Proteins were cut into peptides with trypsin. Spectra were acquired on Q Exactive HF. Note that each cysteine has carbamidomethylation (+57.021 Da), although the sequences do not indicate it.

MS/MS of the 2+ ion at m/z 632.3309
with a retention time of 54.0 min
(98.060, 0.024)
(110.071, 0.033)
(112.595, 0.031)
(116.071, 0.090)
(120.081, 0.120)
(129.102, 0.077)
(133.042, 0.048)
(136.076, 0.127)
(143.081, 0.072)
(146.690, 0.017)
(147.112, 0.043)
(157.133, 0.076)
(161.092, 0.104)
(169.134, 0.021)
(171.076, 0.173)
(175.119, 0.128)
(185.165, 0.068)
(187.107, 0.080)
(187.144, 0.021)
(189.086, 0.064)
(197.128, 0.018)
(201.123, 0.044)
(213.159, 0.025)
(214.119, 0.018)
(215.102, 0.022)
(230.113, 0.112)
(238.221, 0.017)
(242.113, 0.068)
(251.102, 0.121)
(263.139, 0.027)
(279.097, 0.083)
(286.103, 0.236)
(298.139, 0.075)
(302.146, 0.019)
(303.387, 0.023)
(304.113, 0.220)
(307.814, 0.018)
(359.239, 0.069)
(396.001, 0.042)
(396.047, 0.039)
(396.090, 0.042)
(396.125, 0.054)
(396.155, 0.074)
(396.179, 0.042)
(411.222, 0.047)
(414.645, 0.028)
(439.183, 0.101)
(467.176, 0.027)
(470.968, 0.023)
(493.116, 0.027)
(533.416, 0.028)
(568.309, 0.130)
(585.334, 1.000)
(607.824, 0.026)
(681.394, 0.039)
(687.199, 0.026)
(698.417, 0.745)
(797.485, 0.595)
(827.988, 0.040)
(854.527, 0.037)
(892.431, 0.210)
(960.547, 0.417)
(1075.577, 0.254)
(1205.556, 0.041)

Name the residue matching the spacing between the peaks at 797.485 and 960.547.
Gap: 163.062 | Match: tyrosine (Y) | Residue mass: 163.063

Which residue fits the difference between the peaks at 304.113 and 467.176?
For a gap of 163.063, the match is tyrosine (Y), with residue mass 163.063.

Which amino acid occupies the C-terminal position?
R, that is, arginine.

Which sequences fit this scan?
STDYVLPEALR
Confidence in the match: 99%
Other candidates: -

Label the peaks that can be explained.
136.076 (immonium Y) | 161.092 (a(2)) | 171.076 (b(2)-H2O) | 175.119 (y(1)) | 185.165 (internal-VL-CO) | 189.086 (b(2)) | 213.159 (internal-VL) | 251.102 (internal-DY-CO) | 263.139 (internal-YV) | 279.097 (internal-DY) | 286.103 (b(3)-H2O) | 298.139 (internal-PEA) | 304.113 (b(3)) | 359.239 (y(3)) | 411.222 (internal-LPEA) | 439.183 (a(4)) | 467.176 (b(4)) | 568.309 (y(5)-NH3) | 585.334 (y(5)) | 681.394 (y(6)-NH3) | 698.417 (y(6)) | 797.485 (y(7)) | 960.547 (y(8)) | 1075.577 (y(9))

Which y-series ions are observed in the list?
y1, y3, y5, y6, y7, y8 and y9.